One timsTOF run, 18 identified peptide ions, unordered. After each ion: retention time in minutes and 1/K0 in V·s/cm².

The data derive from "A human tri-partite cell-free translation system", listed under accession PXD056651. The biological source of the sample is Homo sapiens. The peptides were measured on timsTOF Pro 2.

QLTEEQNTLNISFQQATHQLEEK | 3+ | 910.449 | 77.4 min | 1.110
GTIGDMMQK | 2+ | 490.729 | 36.0 min | 0.784
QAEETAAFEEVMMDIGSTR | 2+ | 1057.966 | 101.0 min | 1.176
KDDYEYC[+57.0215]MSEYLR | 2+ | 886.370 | 61.9 min | 1.072
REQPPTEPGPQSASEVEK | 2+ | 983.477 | 26.9 min | 1.116
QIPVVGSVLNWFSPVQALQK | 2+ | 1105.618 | 105.2 min | 1.227
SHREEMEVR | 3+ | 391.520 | 9.1 min | 0.717
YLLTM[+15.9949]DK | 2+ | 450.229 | 33.2 min | 0.801
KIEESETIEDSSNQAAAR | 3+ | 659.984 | 25.5 min | 0.892
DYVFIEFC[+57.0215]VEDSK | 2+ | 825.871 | 94.4 min | 1.070
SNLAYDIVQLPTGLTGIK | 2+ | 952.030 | 104.0 min | 1.176
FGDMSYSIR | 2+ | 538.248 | 53.4 min | 0.861
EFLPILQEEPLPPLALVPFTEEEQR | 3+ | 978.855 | 105.6 min | 1.027
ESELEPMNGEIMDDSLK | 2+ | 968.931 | 74.0 min | 1.192
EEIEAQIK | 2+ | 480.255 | 30.1 min | 0.825
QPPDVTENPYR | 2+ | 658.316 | 34.6 min | 0.907
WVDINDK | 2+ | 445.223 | 37.1 min | 0.773
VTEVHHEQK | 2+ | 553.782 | 4.3 min | 0.872